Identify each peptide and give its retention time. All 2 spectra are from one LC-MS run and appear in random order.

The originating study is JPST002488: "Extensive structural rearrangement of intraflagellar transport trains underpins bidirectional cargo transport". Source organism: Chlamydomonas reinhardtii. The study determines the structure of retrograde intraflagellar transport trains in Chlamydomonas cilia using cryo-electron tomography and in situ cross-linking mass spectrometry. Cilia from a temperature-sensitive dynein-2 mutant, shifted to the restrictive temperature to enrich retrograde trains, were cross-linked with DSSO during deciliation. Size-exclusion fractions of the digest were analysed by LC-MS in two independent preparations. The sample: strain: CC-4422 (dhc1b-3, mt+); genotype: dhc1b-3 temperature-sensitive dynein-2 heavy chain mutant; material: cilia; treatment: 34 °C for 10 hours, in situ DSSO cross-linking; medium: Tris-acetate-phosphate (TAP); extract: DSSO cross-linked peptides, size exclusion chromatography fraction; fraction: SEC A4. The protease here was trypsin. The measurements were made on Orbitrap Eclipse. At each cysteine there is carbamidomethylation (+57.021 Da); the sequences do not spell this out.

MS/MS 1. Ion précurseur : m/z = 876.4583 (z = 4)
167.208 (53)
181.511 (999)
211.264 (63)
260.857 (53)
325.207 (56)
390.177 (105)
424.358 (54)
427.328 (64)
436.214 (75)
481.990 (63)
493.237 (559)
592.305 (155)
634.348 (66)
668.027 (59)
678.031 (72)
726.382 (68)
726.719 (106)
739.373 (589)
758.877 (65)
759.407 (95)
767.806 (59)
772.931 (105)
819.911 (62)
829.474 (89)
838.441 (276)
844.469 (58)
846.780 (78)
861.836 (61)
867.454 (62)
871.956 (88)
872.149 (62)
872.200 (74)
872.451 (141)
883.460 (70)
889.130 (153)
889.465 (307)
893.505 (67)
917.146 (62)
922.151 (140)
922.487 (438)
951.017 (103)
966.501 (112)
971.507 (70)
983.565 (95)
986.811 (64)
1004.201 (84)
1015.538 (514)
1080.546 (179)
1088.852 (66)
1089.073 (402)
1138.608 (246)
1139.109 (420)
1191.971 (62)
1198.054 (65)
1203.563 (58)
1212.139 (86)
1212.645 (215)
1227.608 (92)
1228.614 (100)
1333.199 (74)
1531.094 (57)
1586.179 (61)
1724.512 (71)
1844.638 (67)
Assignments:
390.177  internal FNQ
436.214  y4
493.237  y5
592.305  y6
634.348  b17^3+
726.382  b19^3+
726.719  b19^3+ M+1
739.373  y7
759.407  b20^3+
772.931  b14^2+
829.474  b15^2+
838.441  y8
871.956  precursor-H2O^4+
872.200  precursor-NH3^4+
872.451  precursor-NH3^4+ M+1
889.130  b23^3+
889.465  b23^3+ M+1
893.505  b16^2+
922.151  b24^3+
922.487  b24^3+ M+1
951.017  b17^2+
966.501  y9
983.565  b9
1004.201  b26^3+
1015.538  b18^2+
1080.546  y10
1089.073  b19^2+
1138.608  b20^2+
1139.109  b20^2+ M+1
1212.139  b21^2+
1212.645  b21^2+ M+1
1227.608  y11
1228.614  y11 M+1
1333.199  b23^2+
Hits:
1) IPFRAEAVVPHVEVLQDEFVFNQVFVGSSSR (prob. 99%)
tR = 56.9 min

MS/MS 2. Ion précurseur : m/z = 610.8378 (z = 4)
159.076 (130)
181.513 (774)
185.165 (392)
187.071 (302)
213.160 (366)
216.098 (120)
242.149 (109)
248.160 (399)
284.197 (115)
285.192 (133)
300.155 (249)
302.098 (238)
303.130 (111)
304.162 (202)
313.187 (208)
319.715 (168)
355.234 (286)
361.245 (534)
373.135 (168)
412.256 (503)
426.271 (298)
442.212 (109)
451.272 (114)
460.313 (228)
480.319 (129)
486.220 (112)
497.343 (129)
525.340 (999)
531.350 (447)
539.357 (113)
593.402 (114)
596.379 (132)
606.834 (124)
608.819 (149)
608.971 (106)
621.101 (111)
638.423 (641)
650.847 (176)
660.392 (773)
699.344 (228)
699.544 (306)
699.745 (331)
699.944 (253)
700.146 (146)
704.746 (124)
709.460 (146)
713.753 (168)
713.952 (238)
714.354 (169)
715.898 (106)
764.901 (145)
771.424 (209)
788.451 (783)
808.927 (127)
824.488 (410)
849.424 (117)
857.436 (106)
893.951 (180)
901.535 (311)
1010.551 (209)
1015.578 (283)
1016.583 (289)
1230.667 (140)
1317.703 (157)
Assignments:
159.076  internal AD-CO
185.165  a2
187.071  internal AD
213.160  b2
216.098  internal NT
242.149  internal LQ
248.160  y2
284.197  b3
300.155  internal LAD
302.098  internal DAD
303.130  internal SNT
313.187  internal LAGA
355.234  internal GALL
361.245  y3
373.135  internal ADAD
412.256  b5
451.272  y8^2+
460.313  y4
497.343  a6
525.340  b6
531.350  y5
606.834  y11-H2O^2+
638.423  b7
650.847  y12-NH3^2+
660.392  y6
709.460  b8
715.898  y13^2+
764.901  y14-NH3^2+
771.424  y7-NH3
788.451  y7
808.927  y15^2+
824.488  b9
857.436  y16-H2O^2+
901.535  y8
1010.551  b11
1015.578  y9
1016.583  y9 M+1
1230.667  y11
1317.703  y12
Hits:
1) VLAGALLADADLSNTNLQEAVLTK (prob. 99%)
tR = 54.3 min